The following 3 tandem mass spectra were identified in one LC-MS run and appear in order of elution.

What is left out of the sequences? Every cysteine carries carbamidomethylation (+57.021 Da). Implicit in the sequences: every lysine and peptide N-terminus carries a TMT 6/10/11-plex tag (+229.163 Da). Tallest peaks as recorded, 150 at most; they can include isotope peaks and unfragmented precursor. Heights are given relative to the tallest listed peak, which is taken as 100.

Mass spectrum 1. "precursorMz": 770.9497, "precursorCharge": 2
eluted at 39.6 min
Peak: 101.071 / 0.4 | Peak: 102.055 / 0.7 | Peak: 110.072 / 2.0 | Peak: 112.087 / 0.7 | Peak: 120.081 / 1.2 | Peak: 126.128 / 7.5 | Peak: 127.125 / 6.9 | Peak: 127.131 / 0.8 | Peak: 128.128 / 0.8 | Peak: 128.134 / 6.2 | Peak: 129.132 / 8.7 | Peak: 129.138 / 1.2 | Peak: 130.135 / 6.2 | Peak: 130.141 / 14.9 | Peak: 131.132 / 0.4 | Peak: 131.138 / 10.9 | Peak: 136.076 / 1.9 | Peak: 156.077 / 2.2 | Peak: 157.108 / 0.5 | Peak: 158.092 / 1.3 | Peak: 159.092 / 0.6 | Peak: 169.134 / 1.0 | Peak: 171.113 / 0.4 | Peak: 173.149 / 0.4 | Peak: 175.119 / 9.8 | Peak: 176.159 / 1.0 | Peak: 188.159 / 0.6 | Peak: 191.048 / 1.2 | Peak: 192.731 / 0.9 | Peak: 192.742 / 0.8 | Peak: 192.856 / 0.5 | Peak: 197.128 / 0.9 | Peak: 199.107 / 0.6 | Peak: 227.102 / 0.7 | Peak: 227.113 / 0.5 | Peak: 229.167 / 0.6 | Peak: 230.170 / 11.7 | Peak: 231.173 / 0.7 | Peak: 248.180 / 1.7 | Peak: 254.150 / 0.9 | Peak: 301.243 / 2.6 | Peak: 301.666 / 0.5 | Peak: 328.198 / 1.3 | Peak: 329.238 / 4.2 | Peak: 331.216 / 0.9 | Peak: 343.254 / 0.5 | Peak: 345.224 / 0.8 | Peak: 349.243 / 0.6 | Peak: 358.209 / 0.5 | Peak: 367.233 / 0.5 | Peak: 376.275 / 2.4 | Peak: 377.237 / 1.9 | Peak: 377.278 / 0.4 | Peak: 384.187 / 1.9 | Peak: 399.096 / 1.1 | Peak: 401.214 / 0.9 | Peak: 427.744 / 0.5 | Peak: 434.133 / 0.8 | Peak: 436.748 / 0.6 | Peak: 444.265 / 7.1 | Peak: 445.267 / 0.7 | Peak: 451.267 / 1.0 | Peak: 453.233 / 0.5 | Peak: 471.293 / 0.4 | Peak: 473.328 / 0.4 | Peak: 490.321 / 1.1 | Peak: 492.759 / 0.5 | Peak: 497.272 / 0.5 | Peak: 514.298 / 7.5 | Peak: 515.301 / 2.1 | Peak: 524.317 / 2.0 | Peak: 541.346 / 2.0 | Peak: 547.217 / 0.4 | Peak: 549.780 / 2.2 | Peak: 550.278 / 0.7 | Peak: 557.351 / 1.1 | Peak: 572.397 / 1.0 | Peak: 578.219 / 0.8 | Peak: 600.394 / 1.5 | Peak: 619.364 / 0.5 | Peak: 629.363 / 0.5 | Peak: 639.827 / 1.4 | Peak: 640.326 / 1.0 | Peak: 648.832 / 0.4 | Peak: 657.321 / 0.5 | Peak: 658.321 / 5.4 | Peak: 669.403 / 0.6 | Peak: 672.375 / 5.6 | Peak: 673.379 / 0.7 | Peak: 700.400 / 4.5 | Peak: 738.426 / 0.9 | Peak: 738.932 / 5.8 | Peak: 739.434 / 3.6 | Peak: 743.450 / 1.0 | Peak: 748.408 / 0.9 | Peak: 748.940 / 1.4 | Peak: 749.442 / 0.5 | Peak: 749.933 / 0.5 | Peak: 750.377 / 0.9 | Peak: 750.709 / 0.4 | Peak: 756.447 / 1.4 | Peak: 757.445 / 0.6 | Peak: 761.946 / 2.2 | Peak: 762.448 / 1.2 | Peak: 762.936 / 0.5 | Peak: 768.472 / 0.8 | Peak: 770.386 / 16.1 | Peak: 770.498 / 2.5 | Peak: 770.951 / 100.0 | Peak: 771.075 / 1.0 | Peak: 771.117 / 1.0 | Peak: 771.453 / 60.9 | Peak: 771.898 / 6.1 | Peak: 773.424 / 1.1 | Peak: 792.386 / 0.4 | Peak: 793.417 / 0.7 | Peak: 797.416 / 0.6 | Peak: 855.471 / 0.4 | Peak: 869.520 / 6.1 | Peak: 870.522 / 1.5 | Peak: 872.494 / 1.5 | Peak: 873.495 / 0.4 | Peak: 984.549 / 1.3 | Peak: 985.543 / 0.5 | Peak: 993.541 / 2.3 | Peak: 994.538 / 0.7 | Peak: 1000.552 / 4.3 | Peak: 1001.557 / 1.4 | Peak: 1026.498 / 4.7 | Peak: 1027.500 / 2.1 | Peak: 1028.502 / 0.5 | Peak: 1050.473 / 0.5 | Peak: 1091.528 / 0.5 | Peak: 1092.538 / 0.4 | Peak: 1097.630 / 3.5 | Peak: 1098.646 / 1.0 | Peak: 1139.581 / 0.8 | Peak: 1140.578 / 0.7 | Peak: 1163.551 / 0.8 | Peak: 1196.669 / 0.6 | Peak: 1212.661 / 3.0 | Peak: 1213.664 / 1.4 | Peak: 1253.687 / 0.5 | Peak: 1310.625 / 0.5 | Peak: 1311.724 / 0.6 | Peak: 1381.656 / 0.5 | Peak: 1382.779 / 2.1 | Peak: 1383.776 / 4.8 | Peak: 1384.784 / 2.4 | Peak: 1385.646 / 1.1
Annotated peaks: 175.119 y(1)+ +R, 345.224 y(3)+ +GL, 541.346 y(5)+ +PV, 669.403 y(6)+ +Q, 768.472 y(7)+ +V, 869.520 y(8)+ +T, 984.549 y(9)+ +D, 1097.630 y(10)+ +L, 1212.661 y(11)+ +D, 329.238 b(1)+ +V, 444.265 b(2)+ +D, 557.351 b(3)+ +L, 672.375 b(4)+ +D, 773.424 b(5)+ +T, 872.494 b(6)+ +V, 1000.552 b(7)+ +Q, 1196.669 b(9)+ +PV, 1253.687 b(10)+ +G, 157.108 y(1)-H2O+, 158.092 y(1)-NH3+, 328.198 y(3)-NH3+, 524.317 y(5)-NH3+, 301.243 a(1)+, 761.946 p-H2O++, 770.951 p++, 254.150 internal PVG, 367.233 internal PVGL, 101.071 imm. Q, 112.087 imm. R-NH3, 230.170 intact tag, 126.128 reporter ion, 127.125 reporter ion, 127.131 reporter ion, 128.128 reporter ion, 128.134 reporter ion, 129.132 reporter ion, 129.138 reporter ion, 130.135 reporter ion, 130.141 reporter ion, 131.132 reporter ion, 131.138 reporter ion, 231.173 intact tag isotope, 445.267 b(2)+ isotope, 673.379 b(4)+ isotope, 762.448 p-H2O++ isotope, 771.453 p++ isotope, 870.522 y(8)+ isotope, 873.495 b(6)+ isotope, 1001.557 b(7)+ isotope, 1213.664 y(11)+ isotope
Leading candidate: VDLDTVQPVGLR
Chance of being right: 99%
Runners-up: none
Molecular formula: C65[13C]4H118N17[15N]O21
Theoretical neutral mass: 1539.8823 Da
Bonds covered: 10 of 11
Looks chimeric with: FIEEYDLPER [z=2] - 401.214 y(3)+, 490.321 b(2)+, 514.298 y(4)+, 619.364 b(3)+, 748.408 b(4)+, 792.386 y(6)+, 1026.498 b(6)+, 1050.473 y(8)+, 1139.581 b(7)+, 1163.551 y(9)+

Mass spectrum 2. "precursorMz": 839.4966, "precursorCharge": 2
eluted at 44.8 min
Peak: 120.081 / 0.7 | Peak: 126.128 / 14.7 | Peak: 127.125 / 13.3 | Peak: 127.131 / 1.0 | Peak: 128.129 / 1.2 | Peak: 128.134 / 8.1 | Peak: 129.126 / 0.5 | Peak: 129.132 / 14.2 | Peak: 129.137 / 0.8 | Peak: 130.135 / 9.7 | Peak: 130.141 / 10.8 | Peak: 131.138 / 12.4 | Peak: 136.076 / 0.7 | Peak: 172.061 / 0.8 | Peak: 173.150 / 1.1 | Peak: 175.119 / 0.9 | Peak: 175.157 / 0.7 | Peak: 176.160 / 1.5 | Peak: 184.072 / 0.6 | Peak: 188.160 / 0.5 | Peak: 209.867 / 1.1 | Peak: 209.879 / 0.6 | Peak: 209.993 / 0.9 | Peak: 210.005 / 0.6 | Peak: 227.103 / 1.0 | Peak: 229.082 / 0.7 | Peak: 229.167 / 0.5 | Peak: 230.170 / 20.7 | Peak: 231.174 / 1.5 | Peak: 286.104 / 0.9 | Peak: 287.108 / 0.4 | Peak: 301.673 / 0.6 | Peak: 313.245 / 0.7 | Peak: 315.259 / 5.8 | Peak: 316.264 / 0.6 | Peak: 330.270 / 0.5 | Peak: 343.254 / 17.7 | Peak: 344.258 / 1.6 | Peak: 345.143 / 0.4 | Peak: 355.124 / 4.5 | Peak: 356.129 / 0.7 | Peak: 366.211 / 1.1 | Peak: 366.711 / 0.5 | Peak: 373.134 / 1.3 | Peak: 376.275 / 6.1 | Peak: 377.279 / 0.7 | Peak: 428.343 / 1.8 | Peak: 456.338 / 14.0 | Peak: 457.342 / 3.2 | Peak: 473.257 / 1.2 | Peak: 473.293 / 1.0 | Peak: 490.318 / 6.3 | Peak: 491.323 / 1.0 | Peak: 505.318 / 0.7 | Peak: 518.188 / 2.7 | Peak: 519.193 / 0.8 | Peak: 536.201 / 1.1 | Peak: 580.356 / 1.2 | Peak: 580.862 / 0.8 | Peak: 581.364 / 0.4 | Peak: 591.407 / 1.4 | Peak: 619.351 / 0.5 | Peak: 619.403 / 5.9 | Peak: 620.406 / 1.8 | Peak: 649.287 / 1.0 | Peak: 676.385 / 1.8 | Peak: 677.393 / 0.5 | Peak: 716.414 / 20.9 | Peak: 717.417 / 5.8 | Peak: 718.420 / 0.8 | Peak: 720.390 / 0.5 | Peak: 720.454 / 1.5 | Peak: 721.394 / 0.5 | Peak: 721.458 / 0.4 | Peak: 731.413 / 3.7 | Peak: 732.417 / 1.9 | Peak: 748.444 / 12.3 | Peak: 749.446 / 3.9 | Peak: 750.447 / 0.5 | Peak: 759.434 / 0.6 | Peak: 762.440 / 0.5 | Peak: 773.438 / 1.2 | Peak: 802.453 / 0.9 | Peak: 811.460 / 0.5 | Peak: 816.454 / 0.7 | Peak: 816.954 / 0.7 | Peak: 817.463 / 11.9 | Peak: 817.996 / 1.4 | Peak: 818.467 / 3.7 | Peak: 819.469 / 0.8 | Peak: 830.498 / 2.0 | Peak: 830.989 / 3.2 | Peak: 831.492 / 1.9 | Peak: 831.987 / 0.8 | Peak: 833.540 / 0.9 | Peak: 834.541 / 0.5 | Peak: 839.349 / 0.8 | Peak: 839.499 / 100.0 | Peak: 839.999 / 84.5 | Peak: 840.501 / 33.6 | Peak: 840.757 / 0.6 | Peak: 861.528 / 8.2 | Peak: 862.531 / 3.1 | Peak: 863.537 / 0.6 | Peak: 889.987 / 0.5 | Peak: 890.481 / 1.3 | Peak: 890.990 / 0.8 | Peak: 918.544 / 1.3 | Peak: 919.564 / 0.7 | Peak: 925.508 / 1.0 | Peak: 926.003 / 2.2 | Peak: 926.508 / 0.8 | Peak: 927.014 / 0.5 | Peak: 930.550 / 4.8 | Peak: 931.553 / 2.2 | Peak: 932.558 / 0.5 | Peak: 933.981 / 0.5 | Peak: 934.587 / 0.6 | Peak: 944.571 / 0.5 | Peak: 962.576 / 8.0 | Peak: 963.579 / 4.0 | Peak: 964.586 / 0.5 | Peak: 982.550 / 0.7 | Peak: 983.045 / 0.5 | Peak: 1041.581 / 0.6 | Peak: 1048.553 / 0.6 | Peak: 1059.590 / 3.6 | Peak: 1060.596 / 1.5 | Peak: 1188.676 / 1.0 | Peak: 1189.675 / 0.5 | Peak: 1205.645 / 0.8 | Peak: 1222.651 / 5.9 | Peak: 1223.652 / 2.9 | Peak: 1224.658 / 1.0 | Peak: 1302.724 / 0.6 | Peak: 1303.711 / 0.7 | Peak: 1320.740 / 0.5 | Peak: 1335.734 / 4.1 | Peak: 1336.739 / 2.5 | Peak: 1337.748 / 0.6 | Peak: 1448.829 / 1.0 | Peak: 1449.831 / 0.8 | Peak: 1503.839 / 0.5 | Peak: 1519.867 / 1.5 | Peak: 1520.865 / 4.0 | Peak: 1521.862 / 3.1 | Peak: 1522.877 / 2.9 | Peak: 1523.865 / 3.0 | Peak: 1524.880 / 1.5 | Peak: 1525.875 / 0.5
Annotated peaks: 376.275 y(1)+ +K, 490.318 y(2)+ +N, 716.414 y(4)+ +PE, 817.463 y(5)+ +T, 930.550 y(6)+ +I, 1059.590 y(7)+ +E, 1222.651 y(8)+ +Y, 1335.734 y(9)+ +L, 343.254 b(1)+ +L, 456.338 b(2)+ +L, 619.403 b(3)+ +Y, 748.444 b(4)+ +E, 861.528 b(5)+ +I, 962.576 b(6)+ +T, 1188.676 b(8)+ +PE, 1302.724 b(9)+ +N, 473.293 y(2)-NH3+, 1041.581 y(7)-H2O+, 944.571 b(6)-H2O+, 315.259 a(1)+, 428.343 a(2)+, 591.407 a(3)+, 720.454 a(4)+, 934.587 a(6)+, 830.989 p-NH3++, 839.499 p++, 227.103 internal PE, 136.076 imm. Y, 230.170 intact tag, 126.128 reporter ion, 127.125 reporter ion, 127.131 reporter ion, 128.129 reporter ion, 128.134 reporter ion, 129.126 reporter ion, 129.132 reporter ion, 129.137 reporter ion, 130.135 reporter ion, 130.141 reporter ion, 131.138 reporter ion, 231.174 intact tag isotope, 316.264 a(1)+ isotope, 344.258 b(1)+ isotope, 377.279 y(1)+ isotope, 457.342 b(2)+ isotope, 491.323 y(2)+ isotope, 620.406 b(3)+ isotope, 717.417 y(4)+ isotope, 718.420 y(4)+ 2nd isotope, 721.458 a(4)+ isotope, 749.446 b(4)+ isotope, 750.447 b(4)+ 2nd isotope, 818.467 y(5)+ isotope, 819.469 y(5)+ 2nd isotope, 831.492 p-NH3++ isotope, 831.987 p-NH3++ 2nd isotope, 839.999 p++ isotope, 840.501 p++ 2nd isotope, 862.531 b(5)+ isotope, 863.537 b(5)+ 2nd isotope, 931.553 y(6)+ isotope, 932.558 y(6)+ 2nd isotope, 963.579 b(6)+ isotope, 964.586 b(6)+ 2nd isotope, 1060.596 y(7)+ isotope, 1189.675 b(8)+ isotope, 1223.652 y(8)+ isotope, 1224.658 y(8)+ 2nd isotope, 1336.739 y(9)+ isotope, 1337.748 y(9)+ 2nd isotope
Leading candidate: LLYEITPENK
Chance of being right: 99%
Runners-up: none
Molecular formula: C72[13C]8H130N14[15N]2O22
Theoretical neutral mass: 1676.9755 Da
Bonds covered: 8 of 9

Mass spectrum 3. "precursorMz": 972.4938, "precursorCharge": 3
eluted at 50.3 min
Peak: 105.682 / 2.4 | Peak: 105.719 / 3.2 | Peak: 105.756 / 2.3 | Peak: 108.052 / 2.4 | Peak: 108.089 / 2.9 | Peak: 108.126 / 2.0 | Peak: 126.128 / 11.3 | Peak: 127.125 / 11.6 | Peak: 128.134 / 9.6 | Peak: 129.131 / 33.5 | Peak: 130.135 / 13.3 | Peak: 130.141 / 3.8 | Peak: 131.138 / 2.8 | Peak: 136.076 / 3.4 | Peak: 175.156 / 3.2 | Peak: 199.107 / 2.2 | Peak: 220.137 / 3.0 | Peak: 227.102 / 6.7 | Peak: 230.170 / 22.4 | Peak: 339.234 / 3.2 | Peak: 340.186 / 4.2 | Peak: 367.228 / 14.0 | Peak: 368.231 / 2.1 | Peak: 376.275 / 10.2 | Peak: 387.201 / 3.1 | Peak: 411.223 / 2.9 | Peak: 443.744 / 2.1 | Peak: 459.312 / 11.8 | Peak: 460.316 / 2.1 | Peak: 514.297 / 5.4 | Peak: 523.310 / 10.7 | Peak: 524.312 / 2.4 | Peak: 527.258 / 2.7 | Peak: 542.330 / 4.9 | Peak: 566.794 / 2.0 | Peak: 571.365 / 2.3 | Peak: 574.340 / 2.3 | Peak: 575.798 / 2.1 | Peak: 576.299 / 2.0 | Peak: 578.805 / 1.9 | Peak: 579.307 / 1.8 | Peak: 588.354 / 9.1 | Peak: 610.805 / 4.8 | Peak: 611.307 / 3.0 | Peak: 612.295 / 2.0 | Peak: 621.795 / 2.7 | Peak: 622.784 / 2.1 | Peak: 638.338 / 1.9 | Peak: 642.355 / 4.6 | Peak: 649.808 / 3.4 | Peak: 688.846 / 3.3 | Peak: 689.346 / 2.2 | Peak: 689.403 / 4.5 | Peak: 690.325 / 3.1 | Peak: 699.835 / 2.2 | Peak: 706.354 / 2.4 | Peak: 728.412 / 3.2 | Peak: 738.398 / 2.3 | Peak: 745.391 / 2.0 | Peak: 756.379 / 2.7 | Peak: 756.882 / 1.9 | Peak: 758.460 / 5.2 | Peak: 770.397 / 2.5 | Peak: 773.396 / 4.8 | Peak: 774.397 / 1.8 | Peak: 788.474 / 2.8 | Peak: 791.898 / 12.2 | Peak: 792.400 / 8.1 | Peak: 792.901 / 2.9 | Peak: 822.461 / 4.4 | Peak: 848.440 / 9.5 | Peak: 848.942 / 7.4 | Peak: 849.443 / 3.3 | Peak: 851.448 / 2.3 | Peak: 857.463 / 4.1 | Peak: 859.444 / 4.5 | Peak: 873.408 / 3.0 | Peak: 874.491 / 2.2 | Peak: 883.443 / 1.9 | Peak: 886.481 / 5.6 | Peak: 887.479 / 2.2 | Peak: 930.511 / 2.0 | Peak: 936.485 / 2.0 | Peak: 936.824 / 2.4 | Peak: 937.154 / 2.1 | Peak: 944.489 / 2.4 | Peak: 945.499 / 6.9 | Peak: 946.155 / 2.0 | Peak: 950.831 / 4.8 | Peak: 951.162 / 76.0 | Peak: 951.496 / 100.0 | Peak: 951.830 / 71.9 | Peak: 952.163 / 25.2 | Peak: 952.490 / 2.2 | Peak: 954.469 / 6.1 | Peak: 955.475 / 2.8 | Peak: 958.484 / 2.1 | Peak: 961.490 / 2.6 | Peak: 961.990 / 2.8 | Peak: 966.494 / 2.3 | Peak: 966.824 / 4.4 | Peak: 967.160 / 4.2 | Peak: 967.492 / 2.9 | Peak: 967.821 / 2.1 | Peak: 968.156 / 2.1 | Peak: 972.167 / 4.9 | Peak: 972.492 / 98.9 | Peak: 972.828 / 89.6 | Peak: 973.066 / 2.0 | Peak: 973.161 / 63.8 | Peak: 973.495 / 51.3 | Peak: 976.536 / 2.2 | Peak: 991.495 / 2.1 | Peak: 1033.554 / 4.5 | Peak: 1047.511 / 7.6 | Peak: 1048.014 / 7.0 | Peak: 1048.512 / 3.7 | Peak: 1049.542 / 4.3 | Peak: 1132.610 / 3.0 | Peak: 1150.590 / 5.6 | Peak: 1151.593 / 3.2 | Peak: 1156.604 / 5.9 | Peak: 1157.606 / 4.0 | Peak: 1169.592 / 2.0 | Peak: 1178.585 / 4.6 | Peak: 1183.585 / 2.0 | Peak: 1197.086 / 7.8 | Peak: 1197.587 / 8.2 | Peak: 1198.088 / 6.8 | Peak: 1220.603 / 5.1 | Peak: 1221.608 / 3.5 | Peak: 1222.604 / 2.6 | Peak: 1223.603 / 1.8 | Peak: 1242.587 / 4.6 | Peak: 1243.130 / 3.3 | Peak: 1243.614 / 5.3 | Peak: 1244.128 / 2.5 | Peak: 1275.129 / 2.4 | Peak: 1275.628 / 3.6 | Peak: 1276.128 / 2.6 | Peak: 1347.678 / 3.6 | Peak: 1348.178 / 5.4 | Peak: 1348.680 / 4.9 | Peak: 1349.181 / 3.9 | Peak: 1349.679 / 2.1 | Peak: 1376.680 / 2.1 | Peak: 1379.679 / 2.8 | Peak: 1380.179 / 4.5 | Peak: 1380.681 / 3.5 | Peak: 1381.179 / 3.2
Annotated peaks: 376.275 y(1)+ +K, 588.354 y(3)+ +PD, 689.403 y(4)+ +T, 788.474 y(5)+ +V, 1049.542 y(8)+ +GGM[Oxidation], 571.365 b(3)+ +ELV, 991.495 b(7)+, 1047.511 y(19)-NH3++, 951.162 p-CH4SO+++, 966.494 p-H2O+++, 966.824 p-NH3+++, 972.492 p+++, 136.076 imm. Y, 230.170 intact tag, 126.128 reporter ion, 127.125 reporter ion, 128.134 reporter ion, 129.131 reporter ion, 130.135 reporter ion, 130.141 reporter ion, 131.138 reporter ion, 951.496 p-CH4SO+++ isotope, 951.830 p-CH4SO+++ 2nd isotope, 952.163 p-CH4SO+++ 3rd isotope, 967.160 p-NH3+++ isotope, 967.492 p-NH3+++ 2nd isotope, 967.821 p-NH3+++ 3rd isotope, 972.828 p+++ isotope, 973.161 p+++ 2nd isotope, 973.495 p+++ 3rd isotope, 1048.014 y(19)-NH3++ isotope, 1048.512 y(19)-NH3++ 2nd isotope
Leading candidate: ELVSM[Oxidation]DASYGLGEAVVGGM[Oxidation]VTPDK
Chance of being right: 90%
Runners-up: none
Molecular formula: C120[13C]8H209N27[15N]2O43S2
Theoretical neutral mass: 2914.4710 Da
Bonds covered: 7 of 23

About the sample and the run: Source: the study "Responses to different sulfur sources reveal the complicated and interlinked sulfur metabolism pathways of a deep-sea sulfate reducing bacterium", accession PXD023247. The sample originates from Oceanidesulfovibrio marinus. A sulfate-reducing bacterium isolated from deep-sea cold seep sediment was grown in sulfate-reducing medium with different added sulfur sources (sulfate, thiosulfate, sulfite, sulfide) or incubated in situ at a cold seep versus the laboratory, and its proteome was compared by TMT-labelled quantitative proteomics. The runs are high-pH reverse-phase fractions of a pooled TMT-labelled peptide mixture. The sample: run type: fraction series; strain: CS1; material: cells. Proteins were proteolysed with trypsin. The instrument was Q Exactive Plus, and the fragmentation method was HCD.